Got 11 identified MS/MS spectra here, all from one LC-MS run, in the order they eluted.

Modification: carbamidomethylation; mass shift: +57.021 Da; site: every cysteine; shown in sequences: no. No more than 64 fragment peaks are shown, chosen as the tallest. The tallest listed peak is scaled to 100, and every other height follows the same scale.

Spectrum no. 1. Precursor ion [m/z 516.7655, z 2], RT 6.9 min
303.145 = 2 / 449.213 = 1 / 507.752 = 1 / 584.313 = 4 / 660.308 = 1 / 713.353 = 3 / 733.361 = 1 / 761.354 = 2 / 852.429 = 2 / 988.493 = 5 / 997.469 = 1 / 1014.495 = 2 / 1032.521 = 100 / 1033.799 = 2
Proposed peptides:
* YREPNTPR (probable, 90%)
Modified residues: none
Theoretical neutral mass: 1031.5148 Da
Precursor error: +1.6 ppm
Explained intensity: 92%
Source protein: Amino acid permease-associated region (Amuc_0037, B2UL95)
Ions assigned: precursor = 1032.521 | y5 = 584.313 | y6 = 713.353 | b2-NH3 = 303.145 | b6 = 761.354 | y7-NH3 = 852.429 | precursor-H2O 2+ = 507.752 | a6 = 733.361 | b5 = 660.308 | b3 = 449.213

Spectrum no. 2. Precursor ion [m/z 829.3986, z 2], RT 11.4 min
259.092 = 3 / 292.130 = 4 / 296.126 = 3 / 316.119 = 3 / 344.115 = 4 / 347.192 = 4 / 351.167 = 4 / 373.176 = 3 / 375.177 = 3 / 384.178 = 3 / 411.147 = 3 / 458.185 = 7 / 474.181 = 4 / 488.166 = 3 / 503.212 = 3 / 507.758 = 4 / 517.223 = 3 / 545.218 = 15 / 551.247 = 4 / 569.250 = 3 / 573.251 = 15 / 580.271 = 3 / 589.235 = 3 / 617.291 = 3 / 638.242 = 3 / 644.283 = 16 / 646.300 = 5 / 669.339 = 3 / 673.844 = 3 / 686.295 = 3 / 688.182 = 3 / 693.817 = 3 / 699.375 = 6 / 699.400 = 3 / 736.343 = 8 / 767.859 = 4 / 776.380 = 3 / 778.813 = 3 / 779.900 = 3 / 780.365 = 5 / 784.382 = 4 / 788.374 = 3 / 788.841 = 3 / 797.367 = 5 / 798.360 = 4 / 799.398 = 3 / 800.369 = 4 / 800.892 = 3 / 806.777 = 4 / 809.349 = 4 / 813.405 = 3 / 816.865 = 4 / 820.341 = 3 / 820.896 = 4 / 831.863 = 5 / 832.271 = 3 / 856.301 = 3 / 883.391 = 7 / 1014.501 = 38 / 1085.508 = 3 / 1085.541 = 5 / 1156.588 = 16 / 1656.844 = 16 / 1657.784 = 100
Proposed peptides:
* VSGEEAAPAAEEAVAEK (probable, 90%)
Modified residues: none
Theoretical neutral mass: 1656.7843 Da
Precursor error: -1.0 ppm
Explained intensity: 50%
Source protein: Large ribosomal subunit protein bL25 (rplY, B2UL21)
Ions assigned: precursor = 1657.784 | y10 = 1014.501 | b7 = 644.283 | y12 = 1156.588 | b6 = 573.251 | y15 2+ = 736.343 | y11 = 1085.541 | y10 2+ = 507.758 | y3 = 347.192 | precursor-NH3 2+ = 820.896 | b4 = 373.176

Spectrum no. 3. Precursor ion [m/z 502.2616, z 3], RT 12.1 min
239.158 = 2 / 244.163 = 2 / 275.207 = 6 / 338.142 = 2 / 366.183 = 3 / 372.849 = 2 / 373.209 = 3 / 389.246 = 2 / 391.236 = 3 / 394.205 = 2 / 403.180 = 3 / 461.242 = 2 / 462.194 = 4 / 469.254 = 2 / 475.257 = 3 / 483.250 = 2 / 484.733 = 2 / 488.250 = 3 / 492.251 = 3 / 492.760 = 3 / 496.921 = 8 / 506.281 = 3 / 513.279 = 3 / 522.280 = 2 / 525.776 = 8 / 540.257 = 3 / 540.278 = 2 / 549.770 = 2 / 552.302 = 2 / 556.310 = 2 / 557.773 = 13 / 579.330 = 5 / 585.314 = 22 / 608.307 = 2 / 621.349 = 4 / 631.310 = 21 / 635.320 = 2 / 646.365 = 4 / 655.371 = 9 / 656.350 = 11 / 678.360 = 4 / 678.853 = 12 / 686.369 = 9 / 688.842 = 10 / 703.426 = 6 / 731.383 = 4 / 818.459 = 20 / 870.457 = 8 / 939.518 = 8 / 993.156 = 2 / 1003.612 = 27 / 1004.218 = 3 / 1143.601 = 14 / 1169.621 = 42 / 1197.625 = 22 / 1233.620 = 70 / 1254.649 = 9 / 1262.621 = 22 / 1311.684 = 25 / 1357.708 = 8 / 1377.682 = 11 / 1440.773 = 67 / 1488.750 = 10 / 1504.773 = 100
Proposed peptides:
* MTDRPLRPM(ox)FPK (probable, 90%)
Modified residues: oxidation on M9
Theoretical neutral mass: 1503.7690 Da
Precursor error: -4.0 ppm
Explained intensity: 25%
Source protein: Polyribonucleotide nucleotidyltransferase (pnp, B2UNA9)
Ions assigned: precursor = 1504.773 | b10 2+ = 631.310 | b9 2+ = 557.773 | y11-NH3 2+ = 678.853 | b7 = 870.457 | y9 2+ = 579.330 | y11-H2O 2+ = 678.360 | b8-H2O 2+ = 475.257 | y3 = 391.236 | y5 = 635.320 | y2 = 244.163

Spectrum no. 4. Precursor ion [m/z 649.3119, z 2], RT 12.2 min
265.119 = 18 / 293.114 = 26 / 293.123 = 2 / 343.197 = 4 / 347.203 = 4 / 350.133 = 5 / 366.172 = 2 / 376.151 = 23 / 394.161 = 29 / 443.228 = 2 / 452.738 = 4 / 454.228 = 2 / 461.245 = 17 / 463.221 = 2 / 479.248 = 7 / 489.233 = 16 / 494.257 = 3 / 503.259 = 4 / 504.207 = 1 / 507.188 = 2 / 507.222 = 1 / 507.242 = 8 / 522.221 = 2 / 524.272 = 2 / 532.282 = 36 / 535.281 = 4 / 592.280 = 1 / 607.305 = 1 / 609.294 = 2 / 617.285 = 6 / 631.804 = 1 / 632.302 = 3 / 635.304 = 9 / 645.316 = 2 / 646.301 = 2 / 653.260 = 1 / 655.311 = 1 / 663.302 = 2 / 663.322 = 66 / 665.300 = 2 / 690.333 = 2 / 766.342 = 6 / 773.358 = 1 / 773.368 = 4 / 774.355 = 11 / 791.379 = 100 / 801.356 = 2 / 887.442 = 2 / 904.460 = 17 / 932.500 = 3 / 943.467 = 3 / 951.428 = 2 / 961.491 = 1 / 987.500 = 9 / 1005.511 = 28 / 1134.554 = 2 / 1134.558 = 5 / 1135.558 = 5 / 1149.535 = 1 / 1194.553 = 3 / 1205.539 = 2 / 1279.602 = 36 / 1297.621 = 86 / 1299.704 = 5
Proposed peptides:
* YETIQMANTAR (secure, 99%)
Modified residues: none
Theoretical neutral mass: 1296.6132 Da
Precursor error: -3.1 ppm
Explained intensity: 85%
Source protein: TonB-dependent receptor (Amuc_1684, B2UM58)
Ions assigned: y7 = 791.379 | precursor = 1297.621 | y6 = 663.322 | y5 = 532.282 | b3 = 394.161 | y9 = 1005.511 | b2 = 293.114 | b3-H2O = 376.151 | a2 = 265.119 | y8 = 904.460 | y4 = 461.245 | b4-H2O = 489.233 | y7-NH3 = 774.355 | y9-H2O = 987.500 | b5 = 635.304 | b4 = 507.242 | a4 = 479.248 | b6 = 766.342 | b5-H2O = 617.285 | y10 M+1 = 1135.558 | y10 = 1134.558 | y3 = 347.203 | y8 2+ = 452.738 | y9 2+ = 503.259 | y7-H2O = 773.368 | internal TIQ = 343.197 | y9-H2O 2+ = 494.257 | y8-NH3 = 887.442 | y4-H2O = 443.228 | y6-H2O = 645.316 | y6-NH3 = 646.301 | b8 = 951.428 | a5 = 607.305

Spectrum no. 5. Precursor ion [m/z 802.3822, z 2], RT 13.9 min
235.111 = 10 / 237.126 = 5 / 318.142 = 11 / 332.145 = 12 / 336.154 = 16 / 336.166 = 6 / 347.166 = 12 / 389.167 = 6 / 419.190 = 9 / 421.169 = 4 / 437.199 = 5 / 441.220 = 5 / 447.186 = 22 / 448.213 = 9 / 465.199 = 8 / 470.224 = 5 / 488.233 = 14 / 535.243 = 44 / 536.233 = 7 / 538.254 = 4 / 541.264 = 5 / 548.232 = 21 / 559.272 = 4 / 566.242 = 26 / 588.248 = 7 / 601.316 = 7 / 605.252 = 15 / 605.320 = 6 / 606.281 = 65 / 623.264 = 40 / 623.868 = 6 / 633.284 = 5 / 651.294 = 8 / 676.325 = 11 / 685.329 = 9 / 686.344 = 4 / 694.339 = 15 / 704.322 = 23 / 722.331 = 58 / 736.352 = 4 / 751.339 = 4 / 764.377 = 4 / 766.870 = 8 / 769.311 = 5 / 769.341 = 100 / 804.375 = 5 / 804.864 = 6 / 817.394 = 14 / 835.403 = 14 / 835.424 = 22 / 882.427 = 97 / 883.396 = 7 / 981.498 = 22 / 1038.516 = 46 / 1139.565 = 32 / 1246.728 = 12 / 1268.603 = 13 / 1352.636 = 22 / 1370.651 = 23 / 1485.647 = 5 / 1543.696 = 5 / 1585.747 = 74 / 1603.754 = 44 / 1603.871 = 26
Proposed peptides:
* AYTETGVIYASTDGR (secure, 99%)
Modified residues: none
Theoretical neutral mass: 1602.7526 Da
Precursor error: -1.7 ppm
Explained intensity: 69%
Ions assigned: y7 = 769.341 | y8 = 882.427 | y6 = 606.281 | b7 = 722.331 | y10 = 1038.516 | precursor = 1603.754 | y5 = 535.243 | b6 = 623.264 | y11 = 1139.565 | b5 = 566.242 | b7-H2O = 704.322 | y13-NH3 = 1352.636 | y9 = 981.498 | b4-H2O = 447.186 | b5-H2O = 548.232 | b3 = 336.154 | a7 = 694.339 | b6-H2O = 605.252 | y12 = 1268.603 | internal TET = 332.145 | y3 = 347.166 | b3-H2O = 318.142 | y13-H2O 2+ = 676.325 | y13 2+ = 685.329 | y4 = 448.213 | b4 = 465.199 | internal TETG = 389.167 | a4 = 437.199 | y7-H2O = 751.339

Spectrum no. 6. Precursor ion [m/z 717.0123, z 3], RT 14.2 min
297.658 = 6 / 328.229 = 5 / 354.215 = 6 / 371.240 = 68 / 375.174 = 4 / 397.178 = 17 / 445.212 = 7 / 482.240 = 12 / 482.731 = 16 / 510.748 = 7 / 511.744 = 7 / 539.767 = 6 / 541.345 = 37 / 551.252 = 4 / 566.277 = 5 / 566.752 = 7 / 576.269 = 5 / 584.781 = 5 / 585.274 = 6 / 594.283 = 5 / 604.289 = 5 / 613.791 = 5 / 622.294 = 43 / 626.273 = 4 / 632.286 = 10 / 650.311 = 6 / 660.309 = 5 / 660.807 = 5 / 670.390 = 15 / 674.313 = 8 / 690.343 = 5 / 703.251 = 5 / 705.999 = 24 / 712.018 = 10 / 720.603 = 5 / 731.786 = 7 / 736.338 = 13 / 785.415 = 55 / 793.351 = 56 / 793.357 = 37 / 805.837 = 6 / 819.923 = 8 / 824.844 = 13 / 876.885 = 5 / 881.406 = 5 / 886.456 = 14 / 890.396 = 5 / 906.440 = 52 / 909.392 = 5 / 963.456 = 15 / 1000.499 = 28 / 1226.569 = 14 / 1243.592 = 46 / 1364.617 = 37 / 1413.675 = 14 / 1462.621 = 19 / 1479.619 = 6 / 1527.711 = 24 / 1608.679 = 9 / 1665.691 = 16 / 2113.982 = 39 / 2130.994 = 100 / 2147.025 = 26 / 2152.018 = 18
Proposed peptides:
* HAGQDLNGIGGENTDEGLPVR (secure, 99%)
Modified residues: none
Theoretical neutral mass: 2148.0196 Da
Precursor error: -2.1 ppm
Explained intensity: 62%
Source protein: Peptidase M23 (Amuc_0253, B2UME7)
Ions assigned: y3 = 371.240 | y7 = 785.415 | b9 = 906.440 | y12 = 1243.592 | b6 = 622.294 | b14 = 1364.617 | b8 = 793.357 | y5 = 541.345 | y9 = 1000.499 | y15 = 1527.711 | b15-NH3 = 1462.621 | b8 2+ = 397.178 | b17 = 1665.691 | y6 = 670.390 | b10 = 963.456 | y14 = 1413.675 | y12-NH3 = 1226.569 | y8 = 886.456 | b7 = 736.338 | b17-NH3 2+ = 824.844 | b10 2+ = 482.240 | b13 2+ = 632.286 | b16 = 1608.679 | b14-NH3 2+ = 674.313 | b11 2+ = 510.748 | b9-NH3 2+ = 445.212 | b12-NH3 2+ = 566.752 | b15 = 1479.619 | y11-NH3 2+ = 585.274 | y3-NH3 = 354.215 | y12-NH3 2+ = 613.791 | y11-H2O 2+ = 584.781 | b6-H2O = 604.289

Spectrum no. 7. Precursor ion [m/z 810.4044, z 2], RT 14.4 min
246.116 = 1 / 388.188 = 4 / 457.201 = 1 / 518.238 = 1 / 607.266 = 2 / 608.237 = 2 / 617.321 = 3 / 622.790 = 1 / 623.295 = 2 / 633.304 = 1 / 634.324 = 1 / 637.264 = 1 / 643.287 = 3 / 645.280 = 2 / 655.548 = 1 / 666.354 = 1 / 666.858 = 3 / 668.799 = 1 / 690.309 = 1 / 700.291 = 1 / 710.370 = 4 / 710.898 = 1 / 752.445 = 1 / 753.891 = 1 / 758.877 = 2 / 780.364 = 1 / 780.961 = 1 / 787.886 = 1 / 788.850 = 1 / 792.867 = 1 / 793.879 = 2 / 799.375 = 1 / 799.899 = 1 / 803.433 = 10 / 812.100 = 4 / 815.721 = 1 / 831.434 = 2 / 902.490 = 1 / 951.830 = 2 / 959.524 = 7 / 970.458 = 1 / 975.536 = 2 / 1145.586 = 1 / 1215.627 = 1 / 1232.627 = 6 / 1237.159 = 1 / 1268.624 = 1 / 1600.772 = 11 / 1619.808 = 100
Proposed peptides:
* NSSVSWGVGLNTDRK (probable, 90%)
Modified residues: none
Theoretical neutral mass: 1618.8063 Da
Precursor error: -7.5 ppm
Explained intensity: 67%
Source protein: PEP-CTERM protein-sorting domain-containing protein (Amuc_0990, B2UQT4)
Ions assigned: precursor = 1619.808 | y7 = 803.433 | y9 = 959.524 | y11 = 1232.627 | b4 = 388.188 | b6-H2O = 643.287 | y12 2+ = 666.354 | b10-NH3 = 970.458 | y8 = 902.490 | b7-H2O = 700.291 | b8-H2O = 799.375 | y11-NH3 = 1215.627 | y10 = 1145.586 | b5-H2O = 457.201

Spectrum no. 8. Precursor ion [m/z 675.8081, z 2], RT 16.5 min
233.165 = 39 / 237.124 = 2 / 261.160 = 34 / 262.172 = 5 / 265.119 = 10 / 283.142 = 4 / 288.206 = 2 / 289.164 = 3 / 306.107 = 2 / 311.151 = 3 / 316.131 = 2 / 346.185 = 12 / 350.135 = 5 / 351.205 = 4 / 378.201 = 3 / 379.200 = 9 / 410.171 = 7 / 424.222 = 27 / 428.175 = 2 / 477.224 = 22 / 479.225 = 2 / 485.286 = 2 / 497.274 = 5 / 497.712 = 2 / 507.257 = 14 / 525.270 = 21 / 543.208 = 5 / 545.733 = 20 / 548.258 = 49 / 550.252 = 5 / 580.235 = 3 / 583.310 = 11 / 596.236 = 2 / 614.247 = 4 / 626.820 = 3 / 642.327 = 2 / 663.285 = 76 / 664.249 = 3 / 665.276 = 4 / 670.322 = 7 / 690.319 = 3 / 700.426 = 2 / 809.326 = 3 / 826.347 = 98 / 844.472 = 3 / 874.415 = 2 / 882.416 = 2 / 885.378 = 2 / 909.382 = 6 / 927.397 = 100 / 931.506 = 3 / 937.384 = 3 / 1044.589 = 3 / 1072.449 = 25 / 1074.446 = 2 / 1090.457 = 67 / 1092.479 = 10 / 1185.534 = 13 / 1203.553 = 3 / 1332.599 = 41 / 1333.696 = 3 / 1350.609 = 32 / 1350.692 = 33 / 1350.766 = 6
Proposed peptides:
* FLYTYDAMGNR (secure, 99%)
Modified residues: none
Theoretical neutral mass: 1349.6074 Da
Precursor error: -4.3 ppm
Explained intensity: 78%
Source protein: Uncharacterized protein (Amuc_1385, B2UKT6)
Ions assigned: y8 = 927.397 | y7 = 826.347 | y6 = 663.285 | y9 = 1090.457 | y5 = 548.258 | a2 = 233.165 | b2 = 261.160 | precursor = 1350.609 | b3 = 424.222 | y9-H2O = 1072.449 | y4 = 477.224 | b4 = 525.270 | y9 2+ = 545.733 | b4-H2O = 507.257 | y10-H2O = 1185.534 | y3 = 346.185 | internal YT = 265.119 | b5-H2O = 670.322 | y8-H2O = 909.382 | a4 = 497.274 | internal YDA = 350.135 | internal YTYD = 543.208 | internal LYT = 378.201 | y10 = 1203.553 | y2 = 289.164 | y7-NH3 = 809.326 | internal YT-CO = 237.124

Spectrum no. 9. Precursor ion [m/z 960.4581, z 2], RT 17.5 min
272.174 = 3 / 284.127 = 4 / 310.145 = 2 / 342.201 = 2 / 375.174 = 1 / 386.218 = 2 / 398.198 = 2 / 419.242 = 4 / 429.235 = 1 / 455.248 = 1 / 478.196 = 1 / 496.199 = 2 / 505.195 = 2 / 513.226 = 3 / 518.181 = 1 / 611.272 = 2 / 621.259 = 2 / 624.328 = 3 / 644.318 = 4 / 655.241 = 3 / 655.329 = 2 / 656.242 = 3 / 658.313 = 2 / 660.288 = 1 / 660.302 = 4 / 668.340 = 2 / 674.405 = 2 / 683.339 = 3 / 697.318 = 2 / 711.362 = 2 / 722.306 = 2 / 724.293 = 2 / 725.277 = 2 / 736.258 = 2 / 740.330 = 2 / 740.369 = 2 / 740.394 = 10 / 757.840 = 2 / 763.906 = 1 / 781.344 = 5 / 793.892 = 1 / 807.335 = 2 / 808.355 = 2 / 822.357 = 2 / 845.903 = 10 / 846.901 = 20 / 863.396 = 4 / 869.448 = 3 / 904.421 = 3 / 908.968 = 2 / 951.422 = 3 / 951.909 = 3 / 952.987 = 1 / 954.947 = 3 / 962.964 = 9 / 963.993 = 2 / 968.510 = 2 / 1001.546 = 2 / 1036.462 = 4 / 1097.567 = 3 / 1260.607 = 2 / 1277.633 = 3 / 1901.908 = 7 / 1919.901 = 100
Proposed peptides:
* QTPEGFYEVEPSGLNPR (secure, 99%)
Modified residues: none
Theoretical neutral mass: 1918.9061 Da
Precursor error: -2.3 ppm
Explained intensity: 50%
Source protein: L,D-TPase catalytic domain-containing protein (Amuc_0582, B2UPE2)
Ions assigned: precursor = 1919.901 | y7 = 740.394 | y15 2+ = 845.903 | b6 = 660.302 | y8 = 869.448 | b5 = 513.226 | y10 = 1097.567 | y2 = 272.174 | b5-NH3 = 496.199 | b3-NH3 = 310.145 | y3 = 386.218 | y9 = 968.510 | y11 = 1260.607

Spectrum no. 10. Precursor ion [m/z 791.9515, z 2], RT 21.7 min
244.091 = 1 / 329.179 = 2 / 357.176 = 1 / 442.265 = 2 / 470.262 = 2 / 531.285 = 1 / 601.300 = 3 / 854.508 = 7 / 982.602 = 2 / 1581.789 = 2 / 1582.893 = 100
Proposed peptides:
* AGDLLMKPLLENLR (probable, 90%)
Modified residues: none
Theoretical neutral mass: 1581.8912 Da
Precursor error: -1.8 ppm
Explained intensity: 99%
Source protein: ROK family protein (Amuc_1094, B2UR35)
Ions assigned: precursor = 1582.893 | y7 = 854.508 | b6 = 601.300 | a5 = 442.265 | b5 = 470.262 | y8 = 982.602 | a4 = 329.179 | b4 = 357.176 | b3 = 244.091 | y4 = 531.285

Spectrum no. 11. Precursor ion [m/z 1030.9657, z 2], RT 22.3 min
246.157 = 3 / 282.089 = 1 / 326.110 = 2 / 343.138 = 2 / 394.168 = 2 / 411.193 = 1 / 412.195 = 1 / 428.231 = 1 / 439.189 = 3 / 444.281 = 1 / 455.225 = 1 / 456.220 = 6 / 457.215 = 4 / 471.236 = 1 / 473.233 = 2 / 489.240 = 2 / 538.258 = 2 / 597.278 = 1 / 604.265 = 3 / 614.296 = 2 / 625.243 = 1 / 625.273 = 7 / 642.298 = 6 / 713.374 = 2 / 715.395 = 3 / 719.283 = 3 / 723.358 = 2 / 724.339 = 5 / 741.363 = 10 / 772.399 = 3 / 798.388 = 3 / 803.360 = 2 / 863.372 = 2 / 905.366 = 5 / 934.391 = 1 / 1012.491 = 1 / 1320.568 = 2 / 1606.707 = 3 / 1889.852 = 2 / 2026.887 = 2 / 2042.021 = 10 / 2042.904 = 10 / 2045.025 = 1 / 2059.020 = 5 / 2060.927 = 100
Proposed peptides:
* GNGNIWVGGMGIWDDQDAR (secure, 99%)
Modified residues: none
Theoretical neutral mass: 2059.9170 Da
Precursor error: -0.1 ppm
Explained intensity: 73%
Source protein: Outer membrane autotransporter barrel domain protein (Amuc_0687, B2UPY9)
Ions assigned: precursor = 2060.927 | b7 = 741.363 | b6-NH3 = 625.273 | b5 = 456.220 | b6 = 642.298 | b7-NH3 = 724.339 | y7 = 905.366 | b8 = 798.388 | y6 = 719.283 | y2 = 246.157 | y5 = 604.265 | b5-NH3 = 439.189 | y17 = 1889.852 | b7-H2O = 723.358 | a7 = 713.374 | b4-NH3 = 326.110 | y4 = 489.240 | y14 2+ = 803.360 | y12 = 1320.568 | b4 = 343.138 | y4-H2O = 471.236

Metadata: The sample under study is from Akkermansia muciniphila ATCC BAA-835. Cleaved with trypsin. MS instrument: timsTOF Pro.